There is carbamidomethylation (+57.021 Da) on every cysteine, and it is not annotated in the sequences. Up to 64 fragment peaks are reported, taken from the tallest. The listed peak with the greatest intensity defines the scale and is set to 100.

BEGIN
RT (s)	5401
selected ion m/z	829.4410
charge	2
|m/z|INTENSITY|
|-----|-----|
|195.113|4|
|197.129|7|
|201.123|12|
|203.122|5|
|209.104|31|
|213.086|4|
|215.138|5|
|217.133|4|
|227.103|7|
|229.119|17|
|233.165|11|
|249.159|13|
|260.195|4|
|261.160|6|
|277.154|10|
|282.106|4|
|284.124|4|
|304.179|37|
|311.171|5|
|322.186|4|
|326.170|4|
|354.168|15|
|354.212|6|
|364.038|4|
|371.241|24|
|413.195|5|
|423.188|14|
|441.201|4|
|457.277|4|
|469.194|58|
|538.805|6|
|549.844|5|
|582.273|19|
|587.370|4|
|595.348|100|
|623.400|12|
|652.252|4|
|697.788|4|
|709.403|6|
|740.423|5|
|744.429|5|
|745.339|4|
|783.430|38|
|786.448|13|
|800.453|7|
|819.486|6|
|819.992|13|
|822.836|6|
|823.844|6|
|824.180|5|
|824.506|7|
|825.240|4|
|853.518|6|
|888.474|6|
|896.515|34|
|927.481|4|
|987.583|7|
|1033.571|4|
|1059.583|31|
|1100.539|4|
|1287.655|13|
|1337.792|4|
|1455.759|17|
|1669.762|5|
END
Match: (pyro)-QELDLYICLRPVR
Estimated confidence: confident
Calculated mass: 1656.8658 Da
Precursor error: +1.0 ppm
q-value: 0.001
Neutral mass: 1656.867 Da
Stretches of unproven order: Q1-E2, C8-R10, P11-R13
Matched peaks: PV internal at 197.129, LD-CO internal at 201.123, a2 at 213.086, LD internal at 229.119, LY-CO internal at 249.159, LY internal at 277.154, a3 at 326.170, b3 at 354.168, y3-NH3 at 354.212, y3 at 371.241, a4 at 441.201, y7^2 at 457.277, b4 at 469.194, y8^2 at 538.805, b5 at 582.273, y9^2 at 595.348, y5-NH3 at 623.400, y11^2 at 709.403, b6 at 745.339, y6-NH3 at 783.430, y6 at 800.453, y7-NH3 at 896.515, y8-NH3 at 1059.583, b10 at 1287.655

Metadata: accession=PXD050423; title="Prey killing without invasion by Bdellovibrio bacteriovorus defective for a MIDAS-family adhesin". Sample conditions: organism: Escherichia coli prey with Bdellovibrio bacteriovorus predator; strain: B. bacteriovorus HD100 Δbd0875 on E. coli S17-1; material: empty bdelloplasts enriched by Percoll gradient; genotype: predator deletion of bd0875 (MIDAS adhesin). Digestion protease: trypsin. Instrument used: Q Exactive. Fragmentation used: HCD.